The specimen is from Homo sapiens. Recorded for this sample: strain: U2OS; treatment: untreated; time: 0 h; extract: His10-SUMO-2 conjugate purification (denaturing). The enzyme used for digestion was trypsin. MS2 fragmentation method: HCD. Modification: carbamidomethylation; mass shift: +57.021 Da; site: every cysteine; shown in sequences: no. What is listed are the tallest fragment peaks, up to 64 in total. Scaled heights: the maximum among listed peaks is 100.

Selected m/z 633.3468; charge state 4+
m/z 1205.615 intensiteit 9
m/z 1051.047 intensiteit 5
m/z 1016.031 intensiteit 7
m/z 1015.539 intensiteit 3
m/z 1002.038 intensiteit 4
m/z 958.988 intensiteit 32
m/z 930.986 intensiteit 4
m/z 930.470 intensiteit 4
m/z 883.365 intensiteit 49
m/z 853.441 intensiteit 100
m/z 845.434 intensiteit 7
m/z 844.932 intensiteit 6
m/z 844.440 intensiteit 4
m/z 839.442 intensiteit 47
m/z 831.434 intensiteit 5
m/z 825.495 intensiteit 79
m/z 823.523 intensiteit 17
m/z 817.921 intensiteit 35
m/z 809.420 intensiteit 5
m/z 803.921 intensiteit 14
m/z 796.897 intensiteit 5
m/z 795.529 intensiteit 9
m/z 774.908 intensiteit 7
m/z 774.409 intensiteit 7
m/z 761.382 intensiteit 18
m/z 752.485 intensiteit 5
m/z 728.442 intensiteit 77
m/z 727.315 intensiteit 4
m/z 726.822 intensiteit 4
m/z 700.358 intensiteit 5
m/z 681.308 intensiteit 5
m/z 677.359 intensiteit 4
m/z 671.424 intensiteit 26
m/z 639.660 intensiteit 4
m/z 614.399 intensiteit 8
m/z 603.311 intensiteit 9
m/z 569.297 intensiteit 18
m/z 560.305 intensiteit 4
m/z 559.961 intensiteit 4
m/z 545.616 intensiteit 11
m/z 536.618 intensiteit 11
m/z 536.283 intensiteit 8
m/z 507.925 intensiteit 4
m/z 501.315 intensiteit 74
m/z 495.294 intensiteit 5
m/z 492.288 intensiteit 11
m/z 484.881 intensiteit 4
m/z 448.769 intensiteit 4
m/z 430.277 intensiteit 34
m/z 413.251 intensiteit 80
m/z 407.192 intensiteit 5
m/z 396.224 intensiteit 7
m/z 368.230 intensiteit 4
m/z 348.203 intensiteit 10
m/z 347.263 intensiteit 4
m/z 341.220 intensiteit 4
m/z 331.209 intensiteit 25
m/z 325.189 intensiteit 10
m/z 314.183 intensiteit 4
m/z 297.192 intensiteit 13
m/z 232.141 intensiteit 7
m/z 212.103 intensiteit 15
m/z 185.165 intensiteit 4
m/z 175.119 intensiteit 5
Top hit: SAGHGRDSDKRPSLGLAPGGLAVVGR - 99%
Modified residues: none
Share of listed intensity explained: 76%
Source protein: Protein Wiz (WIZ, O95785)
Protein positions: 1468-1493
Measured neutral mass: 2529.358 Da
Order not shown by the fragments: S1-D7, S8-D9, K10-G15
Annotation: 175.119 = y1, 232.141 = y2, 331.209 = y3, 430.277 = y4, 501.315 = y5, 614.399 = y6, 671.424 = y7, 728.442 = y8, 825.495 = y9, 413.251 = y9 2+, 448.769 = y10 2+, 681.308 = b7, 883.365 = b9, 761.382 = b15 2+, 507.925 = b15 3+, 817.921 = b16 2+, 545.616 = b16 3+, 853.441 = b17 2+, 569.297 = b17 3+, 930.470 = b19 2+, 958.988 = b20 2+, 639.660 = b20 3+, 1015.539 = b21 2+, 677.359 = b21 3+, 1051.047 = b22 2+, 314.183 = y3-NH3, 844.440 = b17-H2O 2+, 844.932 = b17-NH3 2+, 212.103 = int. PGG, 325.189 = int. PGGL, 341.220 = int. GLAV, 396.224 = int. PGGLA, 495.294 = int. PGGLAV, 845.434 = b17-NH3 2+ 13C